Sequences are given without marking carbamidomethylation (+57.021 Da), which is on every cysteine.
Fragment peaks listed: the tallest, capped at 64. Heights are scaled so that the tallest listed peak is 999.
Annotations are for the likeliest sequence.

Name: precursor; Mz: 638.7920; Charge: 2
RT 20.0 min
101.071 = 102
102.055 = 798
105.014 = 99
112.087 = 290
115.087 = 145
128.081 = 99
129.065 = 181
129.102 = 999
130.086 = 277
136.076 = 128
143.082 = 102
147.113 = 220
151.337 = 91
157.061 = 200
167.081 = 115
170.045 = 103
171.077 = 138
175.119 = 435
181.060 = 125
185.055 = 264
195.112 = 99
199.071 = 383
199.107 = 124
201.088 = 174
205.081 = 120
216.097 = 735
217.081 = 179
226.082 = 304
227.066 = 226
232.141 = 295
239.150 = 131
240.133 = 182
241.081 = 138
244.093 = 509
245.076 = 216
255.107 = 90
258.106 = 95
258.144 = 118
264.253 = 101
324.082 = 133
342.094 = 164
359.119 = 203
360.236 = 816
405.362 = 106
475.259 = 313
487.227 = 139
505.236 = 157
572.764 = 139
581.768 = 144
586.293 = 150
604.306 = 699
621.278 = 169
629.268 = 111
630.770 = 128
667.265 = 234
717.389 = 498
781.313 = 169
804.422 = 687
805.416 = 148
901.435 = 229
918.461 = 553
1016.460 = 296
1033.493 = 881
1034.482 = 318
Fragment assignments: 102.055 immonium E | 112.087 immonium R-NH3 | 175.119 y1 | 216.097 a2 | 217.081 internal ED-CO | 226.082 b2-H2O | 227.066 b2-NH3 | 232.141 y2 | 244.093 b2 | 245.076 internal ED | 342.094 b3-NH3 | 359.119 b3 | 360.236 y3 | 475.259 y4 | 572.764 y10-H2O^2 | 581.768 y10^2 | 586.293 y5-H2O | 604.306 y5 | 717.389 y6 | 804.422 y7 | 901.435 y8-NH3 | 918.461 y8 | 1016.460 y9-NH3 | 1033.493 y9
Likeliest peptide: NEDNSLEDKGR
Confidence in the match: 99%
Chemical formula: C49H81N17O23 | Monoisotopic mass: 1275.5691 Da | Mass error: +0.3 ppm | Share of listed intensity explained: 58% | Backbone bonds with an ion: 10 of 10 | Source protein: MAX gene-associated protein (MGA, Q8IWI9) | Position in protein: 2690-2700 | Species: Homo sapiens | Measured neutral mass: 1275.569 Da | Order not fixed by the main ion series: none

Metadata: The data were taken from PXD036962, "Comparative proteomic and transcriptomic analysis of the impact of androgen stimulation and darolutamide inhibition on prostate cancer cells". Biological source: Homo sapiens. Digestion was done with trypsin. Instrument: Q Exactive Plus (fragmentation by HCD).